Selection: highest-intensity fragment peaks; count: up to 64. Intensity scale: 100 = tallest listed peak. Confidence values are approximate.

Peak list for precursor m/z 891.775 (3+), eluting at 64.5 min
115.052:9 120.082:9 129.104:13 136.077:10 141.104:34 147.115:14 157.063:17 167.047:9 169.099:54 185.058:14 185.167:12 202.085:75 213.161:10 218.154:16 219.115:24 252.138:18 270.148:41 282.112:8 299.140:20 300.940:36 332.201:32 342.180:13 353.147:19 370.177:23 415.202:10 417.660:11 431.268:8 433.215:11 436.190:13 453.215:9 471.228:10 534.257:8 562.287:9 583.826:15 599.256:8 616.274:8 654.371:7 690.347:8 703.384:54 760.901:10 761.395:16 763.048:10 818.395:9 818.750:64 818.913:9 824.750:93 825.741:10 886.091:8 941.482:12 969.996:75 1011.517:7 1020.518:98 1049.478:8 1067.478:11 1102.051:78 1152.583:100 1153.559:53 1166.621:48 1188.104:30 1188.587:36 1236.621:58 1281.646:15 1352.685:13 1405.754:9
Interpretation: SNPATYTGVFDDIRDLFAQTNEAK (near certain, 99%)
PTMs: none | Formula: C117H177N31O41 | Calculated monoisotopic mass: 2672.2718 Da | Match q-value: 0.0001 | Neutral mass: 2672.303 Da
Annotation: 1152.583 y20²⁺, 1020.518 y18²⁺, 824.750 y22³⁺, 1102.051 y19²⁺, 202.085 b2, 969.996 y17²⁺, 1236.621 y22²⁺, 169.099 int. PA, 703.384 y12²⁺, 270.148 int. PAT, 141.104 int. PA-CO, 332.201 int. LFA, 1188.104 y21²⁺, 219.115 int. FA, 370.177 b4, 299.140 b3, 353.147 b4-NH3, 252.138 int. PAT-H2O, 218.154 y2, 761.395 y7, 147.115 y1, 185.058 b2-NH3, 342.180 a4, 129.104 y1-H2O, 941.482 y16²⁺, 433.215 int. PATY, 136.077 immonium Y, 760.901 y13²⁺, 471.228 b5, 415.202 int. AQTN, 562.287 y5, 1405.754 y12, 453.215 b5-H2O, 120.082 immonium F, 616.274 b6-H2O, 282.112 b3-NH3, 886.091 p-NH3³⁺, 690.347 y6, 1011.517 y18-H2O²⁺

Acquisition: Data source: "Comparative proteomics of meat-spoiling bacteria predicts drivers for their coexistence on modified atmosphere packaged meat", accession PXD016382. Recorded for this sample: material: bacterial cells; medium: meat simulation medium; time: exponential growth phase. Digestion enzyme: trypsin. Acquired on Q Exactive HF-X with HCD.